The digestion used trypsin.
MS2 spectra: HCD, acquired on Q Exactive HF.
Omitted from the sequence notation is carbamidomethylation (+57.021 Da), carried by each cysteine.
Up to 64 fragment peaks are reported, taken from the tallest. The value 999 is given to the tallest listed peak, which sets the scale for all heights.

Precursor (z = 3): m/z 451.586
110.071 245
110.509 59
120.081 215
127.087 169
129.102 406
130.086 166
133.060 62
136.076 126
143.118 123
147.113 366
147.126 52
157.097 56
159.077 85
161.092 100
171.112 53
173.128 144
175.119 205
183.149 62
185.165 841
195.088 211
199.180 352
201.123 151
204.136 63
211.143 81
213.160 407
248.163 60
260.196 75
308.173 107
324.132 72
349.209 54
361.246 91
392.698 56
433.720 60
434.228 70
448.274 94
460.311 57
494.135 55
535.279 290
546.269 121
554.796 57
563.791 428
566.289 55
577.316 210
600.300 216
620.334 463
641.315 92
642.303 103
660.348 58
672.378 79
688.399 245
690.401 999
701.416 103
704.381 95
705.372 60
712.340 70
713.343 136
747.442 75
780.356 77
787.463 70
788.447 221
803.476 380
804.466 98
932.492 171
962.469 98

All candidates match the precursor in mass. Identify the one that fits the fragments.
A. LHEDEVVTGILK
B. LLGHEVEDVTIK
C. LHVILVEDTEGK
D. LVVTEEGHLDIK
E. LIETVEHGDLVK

(B)

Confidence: 99%
Marked peaks:
110.071 H immonium
129.102 y1-H2O
130.086 y1-NH3
147.113 y1
199.180 a2
260.196 y2
308.173 internal LGH
324.132 internal GHE
361.246 y3
460.311 y4
535.279 y9++
563.791 y10++
620.334 y11++
704.381 y6
932.492 y8
Probably co-isolated: VLLEVTTK (2+), giving b2 213.160, y3 349.209, y4 448.274, y5 577.316, y6 690.401